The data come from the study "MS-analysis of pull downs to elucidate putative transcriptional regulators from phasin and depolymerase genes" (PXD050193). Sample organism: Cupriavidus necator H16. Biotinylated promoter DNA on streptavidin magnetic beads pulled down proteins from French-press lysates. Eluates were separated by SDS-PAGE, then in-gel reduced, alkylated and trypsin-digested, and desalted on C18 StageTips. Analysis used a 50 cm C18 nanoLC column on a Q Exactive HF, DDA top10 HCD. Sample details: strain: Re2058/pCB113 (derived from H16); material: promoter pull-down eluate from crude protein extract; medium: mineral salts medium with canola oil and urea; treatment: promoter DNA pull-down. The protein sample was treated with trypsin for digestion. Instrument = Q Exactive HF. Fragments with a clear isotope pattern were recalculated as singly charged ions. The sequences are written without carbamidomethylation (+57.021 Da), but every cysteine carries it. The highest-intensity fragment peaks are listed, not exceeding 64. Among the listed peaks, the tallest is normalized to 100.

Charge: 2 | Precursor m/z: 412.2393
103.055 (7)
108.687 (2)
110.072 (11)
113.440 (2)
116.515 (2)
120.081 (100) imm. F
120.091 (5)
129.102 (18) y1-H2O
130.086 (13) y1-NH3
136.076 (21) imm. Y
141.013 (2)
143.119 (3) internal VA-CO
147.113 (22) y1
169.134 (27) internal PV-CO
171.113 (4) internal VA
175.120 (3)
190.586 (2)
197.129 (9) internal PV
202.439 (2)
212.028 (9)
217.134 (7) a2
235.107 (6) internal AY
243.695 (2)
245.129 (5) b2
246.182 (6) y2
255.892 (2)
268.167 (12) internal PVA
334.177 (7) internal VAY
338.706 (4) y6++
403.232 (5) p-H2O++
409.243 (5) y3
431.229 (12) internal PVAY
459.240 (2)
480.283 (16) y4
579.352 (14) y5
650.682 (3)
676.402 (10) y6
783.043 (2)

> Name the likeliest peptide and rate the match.
FPVAYVK (high)

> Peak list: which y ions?
y1, y2, y3, y4, y5 and y6.

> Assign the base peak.
The signal at m/z 120.081 corresponds to imm. F, namely the immonium ion of phenylalanine.